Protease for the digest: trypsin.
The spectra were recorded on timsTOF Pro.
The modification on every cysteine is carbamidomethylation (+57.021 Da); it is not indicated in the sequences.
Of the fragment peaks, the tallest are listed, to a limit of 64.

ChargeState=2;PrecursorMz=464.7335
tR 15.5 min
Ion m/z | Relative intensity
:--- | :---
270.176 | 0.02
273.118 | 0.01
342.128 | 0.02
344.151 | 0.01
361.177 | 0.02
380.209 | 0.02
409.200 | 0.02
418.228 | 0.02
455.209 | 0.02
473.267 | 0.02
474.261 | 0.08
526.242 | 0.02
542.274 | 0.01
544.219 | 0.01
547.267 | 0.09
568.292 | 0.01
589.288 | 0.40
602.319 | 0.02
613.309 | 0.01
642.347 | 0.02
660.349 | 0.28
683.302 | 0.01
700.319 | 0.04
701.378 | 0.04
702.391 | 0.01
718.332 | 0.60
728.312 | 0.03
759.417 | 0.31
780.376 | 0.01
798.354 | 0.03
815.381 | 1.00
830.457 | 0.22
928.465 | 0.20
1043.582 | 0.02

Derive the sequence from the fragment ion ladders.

The precursor ion (m/z 464.7335, charge 2+) has a neutral mass of 927.452 Da.

y series, read from the C-terminus, starting from water plus a proton (19.018):
y? 361.177: +342.159 = an unresolved gap
y? 474.261: +113.084 = L/I
y? 589.288: +115.027 = D
y? 718.332: +129.044 = E
y? 815.381: +97.049 = P
Delta mass, final y ion to intact peptide (MH+): 113.08 = L/I

From a start of one proton (1.007), the b ions read from the N-terminal end:
b? 455.209: +454.202 = an unresolved gap
b? 568.292: +113.083 = L/I
Remaining mass between the last b ion and MH+ - H2O: 342.16 = an unresolved gap

Partial sequence: LPEDL<gap 342.159>. L is written for L/I.

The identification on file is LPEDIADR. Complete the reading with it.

342.159: ADR, 342.165 by calculation
Calculated mass 927.466 Da; observed 927.452 Da.

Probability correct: 0.99
Peaks accounted for: 361.177 y3; 474.261 y4; 589.288 y5; 718.332 y6; 815.381 y7; 455.209 b4; 568.292 b5; 273.118 y2-17; 344.151 y3-17; 700.319 y6-18; 798.354 y7-17; 928.465 precursor; 342.128 int. PED; 526.242 int. PEDIA
Probably mixed in: VAVLEEAAK/2 at m/z 465.26, with 270.176 b3; 418.228 y4; 547.267 y5; 660.349 y6; 759.417 y7; 830.457 y8